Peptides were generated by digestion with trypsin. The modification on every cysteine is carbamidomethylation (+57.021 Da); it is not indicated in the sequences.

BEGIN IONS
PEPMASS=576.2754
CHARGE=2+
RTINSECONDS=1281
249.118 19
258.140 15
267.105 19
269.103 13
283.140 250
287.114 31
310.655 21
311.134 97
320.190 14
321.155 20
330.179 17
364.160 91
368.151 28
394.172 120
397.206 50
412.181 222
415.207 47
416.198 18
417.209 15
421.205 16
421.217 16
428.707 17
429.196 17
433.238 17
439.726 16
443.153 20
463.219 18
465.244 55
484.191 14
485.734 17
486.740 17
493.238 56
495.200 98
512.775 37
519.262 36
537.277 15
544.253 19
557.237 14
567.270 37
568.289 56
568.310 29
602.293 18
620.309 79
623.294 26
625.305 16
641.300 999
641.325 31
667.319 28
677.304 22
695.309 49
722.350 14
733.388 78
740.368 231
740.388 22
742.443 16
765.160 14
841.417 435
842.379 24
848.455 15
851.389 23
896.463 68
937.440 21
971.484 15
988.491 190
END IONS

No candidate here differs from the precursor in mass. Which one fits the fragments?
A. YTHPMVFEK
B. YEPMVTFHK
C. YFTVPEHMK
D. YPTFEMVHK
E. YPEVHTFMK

C
Number of matched b and y ions: 1 for A, 1 for B, 10 for C, 1 for D and 1 for E.

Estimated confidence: confident
Fragment matches:
* 641.300 = y5
* 841.417 = y7
* 283.140 = a2
* 740.368 = y6
* 412.181 = b3
* 988.491 = y8
* 394.172 = b3-H2O
* 495.200 = internal PEHM
* 311.134 = b2
* 364.160 = internal PEH
* 493.238 = b4-H2O
* 415.207 = y3
* 567.270 = parent-H2O^2
* 623.294 = y5-H2O
* 321.155 = y5^2
* 544.253 = y4
* 267.105 = internal EH
* 428.707 = b7-H2O^2
* 485.734 = y8-H2O^2
* 421.217 = y7^2
* 722.350 = y6-H2O
* 269.103 = internal HM